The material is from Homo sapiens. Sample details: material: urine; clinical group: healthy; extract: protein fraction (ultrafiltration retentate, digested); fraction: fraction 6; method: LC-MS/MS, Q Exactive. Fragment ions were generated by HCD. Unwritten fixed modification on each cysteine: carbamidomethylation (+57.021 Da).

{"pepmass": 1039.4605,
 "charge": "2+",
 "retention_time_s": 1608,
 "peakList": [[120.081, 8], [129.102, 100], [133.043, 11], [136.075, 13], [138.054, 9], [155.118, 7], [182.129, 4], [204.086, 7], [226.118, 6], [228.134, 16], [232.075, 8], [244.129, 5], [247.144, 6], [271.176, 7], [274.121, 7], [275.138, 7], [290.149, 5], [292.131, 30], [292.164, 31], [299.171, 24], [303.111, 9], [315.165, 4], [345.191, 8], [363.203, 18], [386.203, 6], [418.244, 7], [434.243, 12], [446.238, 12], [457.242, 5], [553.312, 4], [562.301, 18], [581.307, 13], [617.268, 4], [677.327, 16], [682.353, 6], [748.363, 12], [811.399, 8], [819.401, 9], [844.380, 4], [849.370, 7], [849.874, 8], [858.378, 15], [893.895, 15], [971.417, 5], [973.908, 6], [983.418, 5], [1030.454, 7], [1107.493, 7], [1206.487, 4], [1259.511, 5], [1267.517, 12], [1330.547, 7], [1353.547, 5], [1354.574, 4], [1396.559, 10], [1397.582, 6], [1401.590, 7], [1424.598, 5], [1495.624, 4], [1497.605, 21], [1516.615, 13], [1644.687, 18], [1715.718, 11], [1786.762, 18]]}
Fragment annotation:
  120.08 imm F
  133.04 imm C(cam)
  136.08 imm Y
  232.08 AC internal
  244.13 DK internal
  271.18 KAA internal
  274.12 y2-H2O
  275.14 b2-NH3
  290.15 AAF internal
  292.13 y2
  292.16 b2
  303.11 AAC internal
  315.17 ADK internal
  345.19 b3-H2O
  363.20 b3
  386.20 AADK internal
  418.24 KAAF internal
  434.24 b4
  553.31 a5
  562.30 y5
  581.31 b5
  677.33 y6
  682.35 b6
  748.36 y7
  811.40 b7
  819.40 y8
  849.37 b15-H2O++
  849.87 b15-NH3++
  858.38 b15++
  893.90 b16++
  971.42 b8
  973.91 b17++
  1030.45 precursor-H2O++
  1107.49 y10
  1259.51 b10
  1267.52 y11
  1330.55 b11
  1396.56 y12
  1401.59 b12
  1497.61 y13
  1516.62 b13
  1644.69 b14
  1786.76 b16
Proposed peptide: YKAAFTECCQAADKAACL (confidence 99%)
Formula: C87H136N24O29S3
Calculated monoisotopic mass: 2076.9067 Da
Intensity explained: 65%
From protein: Albumin (ALB, P02768)
Residues: 185-202
Precursor neutral mass: 2076.906 Da